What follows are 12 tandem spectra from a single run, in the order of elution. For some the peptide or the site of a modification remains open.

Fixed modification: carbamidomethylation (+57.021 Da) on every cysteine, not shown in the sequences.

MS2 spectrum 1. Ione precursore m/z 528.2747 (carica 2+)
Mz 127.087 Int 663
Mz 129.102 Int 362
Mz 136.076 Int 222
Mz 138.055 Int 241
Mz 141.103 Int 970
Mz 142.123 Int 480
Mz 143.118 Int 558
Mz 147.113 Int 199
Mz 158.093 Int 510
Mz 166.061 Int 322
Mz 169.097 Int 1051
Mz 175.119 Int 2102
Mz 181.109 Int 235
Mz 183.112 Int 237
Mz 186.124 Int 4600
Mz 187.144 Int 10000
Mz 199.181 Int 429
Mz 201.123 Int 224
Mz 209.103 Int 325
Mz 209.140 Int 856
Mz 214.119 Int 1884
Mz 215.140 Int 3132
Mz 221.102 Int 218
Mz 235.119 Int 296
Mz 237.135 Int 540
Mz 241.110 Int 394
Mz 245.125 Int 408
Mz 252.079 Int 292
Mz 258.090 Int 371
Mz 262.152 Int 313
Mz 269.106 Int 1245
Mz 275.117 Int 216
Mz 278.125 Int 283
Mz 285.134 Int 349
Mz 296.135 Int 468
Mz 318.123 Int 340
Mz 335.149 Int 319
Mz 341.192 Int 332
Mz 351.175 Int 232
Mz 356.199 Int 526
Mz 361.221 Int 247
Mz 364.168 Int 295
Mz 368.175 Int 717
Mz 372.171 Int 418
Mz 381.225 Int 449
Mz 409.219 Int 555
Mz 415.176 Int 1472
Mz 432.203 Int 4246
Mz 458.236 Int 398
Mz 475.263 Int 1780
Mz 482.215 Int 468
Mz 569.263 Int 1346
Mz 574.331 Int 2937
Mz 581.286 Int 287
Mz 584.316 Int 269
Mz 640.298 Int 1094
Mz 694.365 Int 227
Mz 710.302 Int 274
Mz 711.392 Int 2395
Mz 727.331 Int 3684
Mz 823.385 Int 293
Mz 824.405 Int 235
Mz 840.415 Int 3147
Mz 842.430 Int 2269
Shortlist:
1. NVMHVNVSR [99%]
Theoretical neutral mass: 1054.5342 Da; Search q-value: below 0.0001; From protein: tRNA pseudouridine synthase A (truA, B4EZF7); Precursor neutral mass: 1054.535 Da
Explained peaks: 158.093 y1-NH3 | 175.119 y1 | 186.124 a2 | 214.119 b2 | 245.125 y2-NH3 | 262.152 y2 | 351.175 int(HVN) | 356.199 y6 2+ | 361.221 y3 | 368.175 int(VMH) | 458.236 y4-NH3 | 475.263 y4 | 482.215 b4 | 574.331 y5 | 581.286 b5 | 694.365 y6-NH3 | 711.392 y6 | 842.430 y7

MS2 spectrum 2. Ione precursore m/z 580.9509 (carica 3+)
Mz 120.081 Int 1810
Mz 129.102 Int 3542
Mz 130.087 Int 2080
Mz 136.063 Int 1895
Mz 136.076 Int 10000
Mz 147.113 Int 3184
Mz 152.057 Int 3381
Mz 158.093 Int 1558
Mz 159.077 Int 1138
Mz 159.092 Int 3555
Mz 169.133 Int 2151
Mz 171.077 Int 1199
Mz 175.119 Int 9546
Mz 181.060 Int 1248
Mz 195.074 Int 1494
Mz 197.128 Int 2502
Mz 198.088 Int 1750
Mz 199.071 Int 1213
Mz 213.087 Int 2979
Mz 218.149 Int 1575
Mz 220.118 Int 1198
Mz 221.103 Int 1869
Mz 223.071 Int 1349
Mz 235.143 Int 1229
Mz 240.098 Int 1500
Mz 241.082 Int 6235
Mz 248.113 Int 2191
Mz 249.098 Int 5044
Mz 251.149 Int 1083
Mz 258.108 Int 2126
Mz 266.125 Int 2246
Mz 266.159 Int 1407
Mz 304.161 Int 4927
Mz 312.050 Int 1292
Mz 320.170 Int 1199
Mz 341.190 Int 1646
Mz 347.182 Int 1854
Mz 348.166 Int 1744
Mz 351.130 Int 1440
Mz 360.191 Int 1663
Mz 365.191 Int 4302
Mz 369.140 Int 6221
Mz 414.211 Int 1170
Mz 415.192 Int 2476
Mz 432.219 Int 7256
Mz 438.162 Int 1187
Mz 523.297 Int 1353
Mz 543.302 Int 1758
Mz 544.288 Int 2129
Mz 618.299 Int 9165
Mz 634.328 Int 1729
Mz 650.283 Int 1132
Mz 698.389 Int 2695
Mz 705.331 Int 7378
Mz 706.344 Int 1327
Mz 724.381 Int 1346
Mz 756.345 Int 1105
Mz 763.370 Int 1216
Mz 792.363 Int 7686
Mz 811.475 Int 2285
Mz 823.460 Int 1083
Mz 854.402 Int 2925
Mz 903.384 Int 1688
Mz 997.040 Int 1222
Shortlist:
1. QHVPVYVSDEM[Oxidation]VGHK [90%]
Theoretical neutral mass: 1739.8301 Da; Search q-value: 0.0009; From protein: Small ribosomal subunit protein uS19 (rpsS, B4F1I8); Precursor neutral mass: 1739.831 Da
Explained peaks: 129.102 y1-H2O | 130.087 y1-NH3 | 136.076 imm(Y) | 147.113 y1 | 248.113 b2-H2O | 249.098 b2-NH3 | 266.125 b2 | 266.159 y2-H2O | 341.190 y3 | 347.182 b3-H2O | 348.166 b3-NH3 | 360.191 int(PVY) | 365.191 b3 | 523.297 y5-CH4SO | 543.302 b5-H2O | 544.288 b5-NH3 | 724.381 b6 | 823.460 b7 | 854.402 y8-CH4SO

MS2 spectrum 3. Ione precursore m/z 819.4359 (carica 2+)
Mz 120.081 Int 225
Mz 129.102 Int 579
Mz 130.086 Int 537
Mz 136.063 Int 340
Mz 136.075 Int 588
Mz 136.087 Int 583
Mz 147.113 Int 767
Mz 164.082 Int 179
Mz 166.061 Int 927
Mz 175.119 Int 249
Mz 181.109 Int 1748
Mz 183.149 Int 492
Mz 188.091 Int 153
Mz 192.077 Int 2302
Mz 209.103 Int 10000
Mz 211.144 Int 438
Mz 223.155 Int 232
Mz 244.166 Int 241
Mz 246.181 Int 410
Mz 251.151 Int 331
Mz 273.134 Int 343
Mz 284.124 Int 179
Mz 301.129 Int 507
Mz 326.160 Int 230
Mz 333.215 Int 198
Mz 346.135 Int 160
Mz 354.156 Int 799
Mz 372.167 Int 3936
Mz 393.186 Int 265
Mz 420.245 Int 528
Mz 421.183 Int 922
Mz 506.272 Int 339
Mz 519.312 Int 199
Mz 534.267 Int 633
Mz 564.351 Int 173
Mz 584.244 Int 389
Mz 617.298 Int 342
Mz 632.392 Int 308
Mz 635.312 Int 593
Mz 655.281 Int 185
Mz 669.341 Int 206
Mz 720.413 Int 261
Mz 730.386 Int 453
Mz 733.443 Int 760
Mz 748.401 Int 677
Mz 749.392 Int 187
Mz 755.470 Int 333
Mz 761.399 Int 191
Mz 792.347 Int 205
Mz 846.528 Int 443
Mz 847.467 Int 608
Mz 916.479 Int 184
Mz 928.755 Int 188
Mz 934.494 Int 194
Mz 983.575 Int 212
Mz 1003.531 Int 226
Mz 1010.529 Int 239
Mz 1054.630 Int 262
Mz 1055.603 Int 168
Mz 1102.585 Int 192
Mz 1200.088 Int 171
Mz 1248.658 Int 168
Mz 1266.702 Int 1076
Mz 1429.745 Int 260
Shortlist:
1. AHYPDAHITLVSSVK [99%]
Theoretical neutral mass: 1636.8573 Da; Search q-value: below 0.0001; From protein: Lipopolysaccharide core biosynthesis glycosyl transferase (PMI3172, B4F128); Precursor neutral mass: 1636.857 Da
Explained peaks: 129.102 y1-H2O | 130.086 y1-NH3 | 136.075 imm(Y) | 147.113 y1 | 181.109 a2 | 209.103 b2 | 223.155 int(HI-CO) | 246.181 y2 | 251.151 int(HI) | 273.134 int(HY-CO) | 284.124 int(PDA) | 301.129 int(HY) | 333.215 y3 | 354.156 b3-H2O | 372.167 b3 | 420.245 y4 | 421.183 int(PDAH) | 519.312 y5 | 534.267 int(PDAHI) | 584.244 b5 | 632.392 y6 | 635.312 int(PDAHIT) | 655.281 b6 | 733.443 y7 | 792.347 b7 | 846.528 y8 | 983.575 y9 | 1054.630 y10 | 1266.702 y12

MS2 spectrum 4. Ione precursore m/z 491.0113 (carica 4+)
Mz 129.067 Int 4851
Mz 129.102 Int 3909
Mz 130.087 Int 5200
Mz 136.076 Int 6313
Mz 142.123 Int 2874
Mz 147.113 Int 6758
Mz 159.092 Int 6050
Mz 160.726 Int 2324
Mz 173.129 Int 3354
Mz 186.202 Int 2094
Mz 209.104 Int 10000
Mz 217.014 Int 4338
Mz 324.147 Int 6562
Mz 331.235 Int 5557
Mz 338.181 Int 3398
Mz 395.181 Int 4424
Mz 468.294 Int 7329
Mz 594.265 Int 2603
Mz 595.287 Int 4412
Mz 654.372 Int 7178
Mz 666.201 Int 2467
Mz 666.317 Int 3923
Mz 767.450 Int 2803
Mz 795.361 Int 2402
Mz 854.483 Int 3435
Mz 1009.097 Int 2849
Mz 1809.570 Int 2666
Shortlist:
1. ITVHAGEAAGAESIWHAIK [90%]
Theoretical neutral mass: 1960.0167 Da; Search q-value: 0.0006; From protein: Adenosine deaminase (add, B4EVZ1); Precursor neutral mass: 1960.016 Da
Explained peaks: 129.102 y1-H2O | 130.087 y1-NH3 | 147.113 y1 | 159.092 imm(W) | 331.235 y3 | 338.181 int(TVH) | 395.181 int(WHA) | 468.294 y4 | 654.372 y5 | 767.450 y6 | 854.483 y7

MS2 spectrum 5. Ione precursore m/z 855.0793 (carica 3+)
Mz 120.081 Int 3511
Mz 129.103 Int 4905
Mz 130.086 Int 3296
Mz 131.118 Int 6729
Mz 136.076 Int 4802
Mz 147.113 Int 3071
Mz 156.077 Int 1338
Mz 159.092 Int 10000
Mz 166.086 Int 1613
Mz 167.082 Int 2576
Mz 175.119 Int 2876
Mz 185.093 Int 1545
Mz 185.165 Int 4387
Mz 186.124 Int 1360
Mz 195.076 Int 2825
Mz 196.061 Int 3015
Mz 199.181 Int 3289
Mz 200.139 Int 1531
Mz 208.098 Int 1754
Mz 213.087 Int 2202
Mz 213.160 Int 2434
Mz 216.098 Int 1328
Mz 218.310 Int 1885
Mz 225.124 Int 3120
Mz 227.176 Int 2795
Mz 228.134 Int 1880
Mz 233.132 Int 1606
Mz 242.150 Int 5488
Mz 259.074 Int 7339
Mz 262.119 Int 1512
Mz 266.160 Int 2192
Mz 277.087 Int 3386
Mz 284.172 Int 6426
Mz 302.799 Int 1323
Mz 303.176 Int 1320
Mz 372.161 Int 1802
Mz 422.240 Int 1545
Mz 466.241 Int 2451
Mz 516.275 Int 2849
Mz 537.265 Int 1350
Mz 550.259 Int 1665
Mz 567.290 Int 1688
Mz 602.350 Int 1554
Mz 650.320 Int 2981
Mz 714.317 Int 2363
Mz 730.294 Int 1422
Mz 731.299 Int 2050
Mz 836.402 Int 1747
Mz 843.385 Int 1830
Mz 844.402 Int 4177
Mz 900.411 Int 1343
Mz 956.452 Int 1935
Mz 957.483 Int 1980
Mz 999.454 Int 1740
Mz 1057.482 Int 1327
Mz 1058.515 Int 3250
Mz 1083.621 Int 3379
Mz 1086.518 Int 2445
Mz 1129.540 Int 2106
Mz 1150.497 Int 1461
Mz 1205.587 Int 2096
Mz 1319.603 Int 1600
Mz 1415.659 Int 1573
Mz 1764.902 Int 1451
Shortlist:
1. IQSSVTTRPDISQSYWM[Oxidation]TYGAR [90%]
Theoretical neutral mass: 2562.2173 Da; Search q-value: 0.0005; From protein: ATP-dependent RNA helicase DeaD (deaD, B4F2C5); Precursor neutral mass: 2562.216 Da
Explained peaks: 136.076 imm(Y) | 159.092 imm(W) | 175.119 y1 | 225.124 b2-NH3 | 242.150 b2 | 303.176 y3 | 466.241 y4 | 550.259 y5-NH3 | 567.290 y5 | 714.317 y6 | 836.402 y7-CH4SO | 900.411 y7 | 1150.497 y9

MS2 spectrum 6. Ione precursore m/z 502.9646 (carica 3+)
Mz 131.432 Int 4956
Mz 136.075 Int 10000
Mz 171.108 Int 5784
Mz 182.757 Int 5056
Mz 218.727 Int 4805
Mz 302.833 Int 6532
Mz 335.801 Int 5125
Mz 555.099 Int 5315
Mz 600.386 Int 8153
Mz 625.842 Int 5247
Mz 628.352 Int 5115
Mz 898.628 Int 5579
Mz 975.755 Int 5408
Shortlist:
1. HLPLPSYVVVQVR [60%]
Precursor neutral mass: 1505.872 Da
Explained peaks: 136.075 imm(Y) | 600.386 y5

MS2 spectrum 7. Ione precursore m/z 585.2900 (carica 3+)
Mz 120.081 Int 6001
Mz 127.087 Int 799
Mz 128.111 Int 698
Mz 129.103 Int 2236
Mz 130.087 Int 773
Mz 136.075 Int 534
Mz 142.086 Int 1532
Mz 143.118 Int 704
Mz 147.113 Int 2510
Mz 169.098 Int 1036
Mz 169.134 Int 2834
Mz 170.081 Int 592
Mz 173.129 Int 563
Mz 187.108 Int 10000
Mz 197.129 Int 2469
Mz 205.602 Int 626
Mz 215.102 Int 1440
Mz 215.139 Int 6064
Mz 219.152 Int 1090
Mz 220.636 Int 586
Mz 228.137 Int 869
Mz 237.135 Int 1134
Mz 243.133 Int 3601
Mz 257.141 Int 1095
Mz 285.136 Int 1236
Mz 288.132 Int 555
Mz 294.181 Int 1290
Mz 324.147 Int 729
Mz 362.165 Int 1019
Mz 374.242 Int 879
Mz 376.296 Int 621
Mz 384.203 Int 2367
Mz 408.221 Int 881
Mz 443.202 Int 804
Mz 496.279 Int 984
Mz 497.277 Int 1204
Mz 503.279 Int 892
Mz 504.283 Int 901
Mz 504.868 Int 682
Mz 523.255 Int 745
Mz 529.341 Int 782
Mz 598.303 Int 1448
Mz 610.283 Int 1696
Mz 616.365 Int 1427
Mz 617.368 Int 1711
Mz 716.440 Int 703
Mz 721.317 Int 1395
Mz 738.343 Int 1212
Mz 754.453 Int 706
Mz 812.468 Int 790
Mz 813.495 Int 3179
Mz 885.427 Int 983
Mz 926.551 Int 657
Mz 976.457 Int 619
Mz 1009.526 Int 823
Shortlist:
1. DVFVHFSAIQSDNFK [99%]
Theoretical neutral mass: 1752.8471 Da; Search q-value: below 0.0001; From protein: Cold shock protein (PMI0972, B4EVJ6); Precursor neutral mass: 1752.848 Da
Explained peaks: 120.081 imm(F) | 129.103 y1-H2O | 130.087 y1-NH3 | 147.113 y1 | 187.108 a2 | 215.102 b2 | 294.181 y2 | 362.165 b3 | 384.203 int(FVH) | 408.221 y3 | 443.202 int(HFSA) | 523.255 y4 | 598.303 b5 | 610.283 y5 | 721.317 y6-NH3 | 738.343 y6 | 885.427 b8-H2O

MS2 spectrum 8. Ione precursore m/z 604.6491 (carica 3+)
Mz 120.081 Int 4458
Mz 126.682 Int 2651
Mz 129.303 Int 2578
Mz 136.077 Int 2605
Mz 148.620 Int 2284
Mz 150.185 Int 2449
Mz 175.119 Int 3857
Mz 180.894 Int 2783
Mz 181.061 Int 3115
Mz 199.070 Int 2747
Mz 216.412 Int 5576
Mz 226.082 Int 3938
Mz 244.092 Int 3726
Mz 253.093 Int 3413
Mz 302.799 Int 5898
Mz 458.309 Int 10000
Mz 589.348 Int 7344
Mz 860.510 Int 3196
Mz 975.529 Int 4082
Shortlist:
1. ENELTIHDSAIMGIIR [90%]
Theoretical neutral mass: 1810.9247 Da; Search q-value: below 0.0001; From protein: Lon protease (lon, B4EU55); Precursor neutral mass: 1810.925 Da
Explained peaks: 175.119 y1 | 226.082 b2-H2O | 244.092 b2 | 253.093 int(HD) | 458.309 y4 | 589.348 y5 | 860.510 y8 | 975.529 y9

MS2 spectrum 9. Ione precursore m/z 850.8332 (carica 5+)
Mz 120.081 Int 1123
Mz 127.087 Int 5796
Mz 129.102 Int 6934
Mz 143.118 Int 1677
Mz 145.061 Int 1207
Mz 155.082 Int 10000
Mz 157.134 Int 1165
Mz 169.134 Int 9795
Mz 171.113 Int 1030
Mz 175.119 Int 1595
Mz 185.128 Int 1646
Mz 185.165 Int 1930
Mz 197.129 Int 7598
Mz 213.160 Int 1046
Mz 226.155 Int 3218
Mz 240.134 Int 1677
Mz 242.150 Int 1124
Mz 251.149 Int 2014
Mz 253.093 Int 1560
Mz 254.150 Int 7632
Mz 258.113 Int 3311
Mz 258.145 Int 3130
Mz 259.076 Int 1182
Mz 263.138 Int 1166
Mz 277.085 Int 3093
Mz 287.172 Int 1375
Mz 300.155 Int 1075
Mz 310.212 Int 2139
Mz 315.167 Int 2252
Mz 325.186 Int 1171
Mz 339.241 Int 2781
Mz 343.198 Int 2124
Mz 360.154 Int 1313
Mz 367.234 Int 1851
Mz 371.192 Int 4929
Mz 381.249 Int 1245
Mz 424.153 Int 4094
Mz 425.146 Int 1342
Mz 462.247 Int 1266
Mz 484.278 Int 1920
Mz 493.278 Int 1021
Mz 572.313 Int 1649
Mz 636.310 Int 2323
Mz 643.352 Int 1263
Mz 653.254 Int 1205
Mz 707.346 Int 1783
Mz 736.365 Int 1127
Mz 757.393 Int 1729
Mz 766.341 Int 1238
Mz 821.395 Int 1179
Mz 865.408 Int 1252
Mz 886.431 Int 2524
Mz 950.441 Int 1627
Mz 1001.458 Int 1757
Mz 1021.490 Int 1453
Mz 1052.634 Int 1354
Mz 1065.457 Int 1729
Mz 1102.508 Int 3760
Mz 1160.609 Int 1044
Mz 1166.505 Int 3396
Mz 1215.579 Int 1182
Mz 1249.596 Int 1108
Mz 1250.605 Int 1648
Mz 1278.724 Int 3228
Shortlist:
1. SGIGPVIAADIIHDGDVEIVKPQHVICHLTDENASINM[Oxidation]R [90%]
Theoretical neutral mass: 4249.1260 Da; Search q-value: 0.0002; From protein: DNA-directed RNA polymerase subunit alpha (rpoA, B4F1K9); Precursor neutral mass: 4249.130 Da
Explained peaks: 145.061 b2 | 175.119 y1 | 240.134 b3-H2O | 258.145 b3 | 287.172 a4 | 315.167 b4 | 493.278 b6-H2O | 572.313 y5-CH4SO | 636.310 y5 | 643.352 y6-CH4SO | 707.346 y6 | 757.393 b16-H2O 2+ | 821.395 y7 | 950.441 y8 | 1001.458 y9-CH4SO | 1065.457 y9 | 1102.508 y10-CH4SO | 1166.505 y10

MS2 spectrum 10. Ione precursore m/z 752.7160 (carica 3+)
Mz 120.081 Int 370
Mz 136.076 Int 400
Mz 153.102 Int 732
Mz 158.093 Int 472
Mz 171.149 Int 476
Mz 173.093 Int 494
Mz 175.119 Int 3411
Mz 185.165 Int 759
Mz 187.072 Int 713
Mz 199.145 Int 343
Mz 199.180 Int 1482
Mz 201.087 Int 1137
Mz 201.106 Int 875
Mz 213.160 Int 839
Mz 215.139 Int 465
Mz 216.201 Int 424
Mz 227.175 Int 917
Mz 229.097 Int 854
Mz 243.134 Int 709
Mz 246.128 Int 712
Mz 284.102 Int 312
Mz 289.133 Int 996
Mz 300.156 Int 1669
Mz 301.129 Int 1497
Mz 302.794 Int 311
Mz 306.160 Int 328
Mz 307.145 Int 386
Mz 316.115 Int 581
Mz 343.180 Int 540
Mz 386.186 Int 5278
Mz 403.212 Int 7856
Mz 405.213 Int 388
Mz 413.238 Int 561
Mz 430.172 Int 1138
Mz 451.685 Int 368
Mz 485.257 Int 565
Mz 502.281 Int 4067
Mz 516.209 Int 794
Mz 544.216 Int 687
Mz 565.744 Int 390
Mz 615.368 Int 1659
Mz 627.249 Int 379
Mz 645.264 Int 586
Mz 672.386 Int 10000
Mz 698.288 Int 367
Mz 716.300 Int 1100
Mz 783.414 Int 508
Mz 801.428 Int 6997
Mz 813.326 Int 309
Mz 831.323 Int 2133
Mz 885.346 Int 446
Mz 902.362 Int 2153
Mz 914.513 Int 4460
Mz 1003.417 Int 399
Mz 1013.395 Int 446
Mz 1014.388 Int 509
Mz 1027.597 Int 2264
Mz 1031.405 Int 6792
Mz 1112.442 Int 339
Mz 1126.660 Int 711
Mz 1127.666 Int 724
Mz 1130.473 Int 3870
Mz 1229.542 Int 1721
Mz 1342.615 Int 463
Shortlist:
1. YHENTADAEVVLIEGLVPMR [99%]
Theoretical neutral mass: 2255.1256 Da; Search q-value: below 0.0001; From protein: Phosphate acetyltransferase (pta, B4EZE0); Precursor neutral mass: 2255.126 Da
Explained peaks: 136.076 imm(Y) | 158.093 y1-NH3 | 171.149 int(VV-CO) | 173.093 int(TA) | 175.119 y1 | 185.165 int(VL-CO) | 187.072 int(AD) | 199.145 int(VV) | 199.180 int(LI-CO) | 201.087 int(AE) | 213.160 int(VL) | 215.139 int(IE-CO) | 227.175 int(LI) | 243.134 int(IE) | 289.133 y2-NH3 | 300.156 int(AEV) | 301.129 b2 | 306.160 y2 | 316.115 int(DAE) | 386.186 y3-NH3 | 403.212 y3 | 413.238 int(LIEG) | 430.172 b3 | 451.685 b8 2+ | 485.257 y4-NH3 | 502.281 y4 | 516.209 b9 2+ | 544.216 b4 | 565.744 b10 2+ | 615.368 y5 | 627.249 b5-H2O | 645.264 b5 | 672.386 y6 | 698.288 b6-H2O | 716.300 b6 | 783.414 y7-H2O | 801.428 y7 | 831.323 b7 | 902.362 b8 | 914.513 y8 | 1003.417 a9 | 1013.395 b9-H2O | 1014.388 b9-NH3 | 1027.597 y9 | 1031.405 b9 | 1126.660 y10 | 1127.666 y10 isotope | 1130.473 b10 | 1229.542 b11

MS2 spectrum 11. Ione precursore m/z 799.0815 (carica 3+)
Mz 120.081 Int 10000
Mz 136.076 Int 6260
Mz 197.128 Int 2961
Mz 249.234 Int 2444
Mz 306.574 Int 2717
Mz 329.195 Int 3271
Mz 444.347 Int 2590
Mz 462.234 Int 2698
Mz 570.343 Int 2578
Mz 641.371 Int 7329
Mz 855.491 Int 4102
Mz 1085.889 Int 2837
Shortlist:
1. GGFELSPVLGSYAFDTLAQIGPR [60%]
Precursor neutral mass: 2394.223 Da
Explained peaks: 120.081 imm(F) | 136.076 imm(Y) | 197.128 int(PV) | 329.195 y3 | 570.343 y5 | 641.371 y6 | 855.491 y8

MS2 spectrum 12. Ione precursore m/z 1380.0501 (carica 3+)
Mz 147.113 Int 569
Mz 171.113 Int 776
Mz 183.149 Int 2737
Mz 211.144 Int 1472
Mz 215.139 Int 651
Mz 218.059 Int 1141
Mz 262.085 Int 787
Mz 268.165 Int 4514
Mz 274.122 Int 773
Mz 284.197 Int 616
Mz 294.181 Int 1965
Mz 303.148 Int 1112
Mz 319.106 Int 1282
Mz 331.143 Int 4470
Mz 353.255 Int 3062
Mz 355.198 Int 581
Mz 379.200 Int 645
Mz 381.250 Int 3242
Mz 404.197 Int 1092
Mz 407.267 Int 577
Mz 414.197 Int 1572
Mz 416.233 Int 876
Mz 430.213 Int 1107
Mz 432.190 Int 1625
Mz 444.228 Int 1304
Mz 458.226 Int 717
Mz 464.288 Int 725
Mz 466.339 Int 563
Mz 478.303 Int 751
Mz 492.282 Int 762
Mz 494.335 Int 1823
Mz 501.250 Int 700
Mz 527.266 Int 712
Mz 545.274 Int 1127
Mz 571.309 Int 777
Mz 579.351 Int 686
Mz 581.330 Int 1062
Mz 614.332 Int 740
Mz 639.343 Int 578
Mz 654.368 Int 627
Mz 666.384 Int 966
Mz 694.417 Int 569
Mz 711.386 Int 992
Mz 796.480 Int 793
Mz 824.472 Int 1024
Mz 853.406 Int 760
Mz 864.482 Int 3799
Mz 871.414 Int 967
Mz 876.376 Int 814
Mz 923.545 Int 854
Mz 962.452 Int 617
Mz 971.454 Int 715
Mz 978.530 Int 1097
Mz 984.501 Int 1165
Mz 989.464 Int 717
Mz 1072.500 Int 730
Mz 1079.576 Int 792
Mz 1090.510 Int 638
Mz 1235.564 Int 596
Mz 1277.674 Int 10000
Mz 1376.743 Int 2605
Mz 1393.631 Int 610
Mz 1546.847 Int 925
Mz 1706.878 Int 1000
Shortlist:
1. TCGILSEDLTYGTITIAEPIGIICGIVPTTNPTSTAIFK [99%]
Theoretical neutral mass: 4137.1265 Da; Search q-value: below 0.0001; From protein: Aldehyde-alcohol dehydrogenase (adhE, B4EXR9); Precursor neutral mass: 4137.128 Da
Explained peaks: 147.113 y1 | 171.113 int(GI) | 183.149 int(PI-CO) | 211.144 int(PI) | 215.139 int(LT) | 218.059 int(CG) | 262.085 b2 | 268.165 int(PIG) | 274.122 int(IC) | 284.197 int(GIL) | 294.181 y2 | 319.106 b3 | 331.143 int(CGI) | 381.250 int(PIGI) | 404.197 a4 | 407.267 y3 | 414.197 int(PTTN) | 430.213 int(CGIV) | 432.190 b4 | 444.228 int(CGIL) | 458.226 int(PTSTA) | 478.303 y4 | 494.335 int(PIGII) | 527.266 b5-H2O | 545.274 b5 | 571.309 int(PTSTAI) | 579.351 y5 | 639.343 y12 2+ | 654.368 int(PIGIIC) | 666.384 y6 | 864.482 y8 | 876.376 b8 | 971.454 b9-H2O | 978.530 y9 | 989.464 b9 | 1072.500 b10-H2O | 1079.576 y10 | 1090.510 b10 | 1235.564 b11-H2O | 1277.674 y12 | 1376.743 y13 | 1393.631 b13-H2O | 1546.847 y15 | 1706.878 y16

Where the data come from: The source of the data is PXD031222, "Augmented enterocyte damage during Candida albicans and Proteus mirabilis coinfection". The study covers Candida albicans and Proteus mirabilis HI4320. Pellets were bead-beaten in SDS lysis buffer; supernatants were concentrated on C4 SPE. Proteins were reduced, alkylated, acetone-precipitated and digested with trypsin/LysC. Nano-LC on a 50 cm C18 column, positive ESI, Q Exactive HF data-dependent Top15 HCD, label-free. Experimental condition: strain: HI4320; medium: KBM cell culture medium; treatment: none (unconditioned medium); time: 5 h. Peptides were generated by digestion with trypsin. The measurements were made on Q Exactive HF.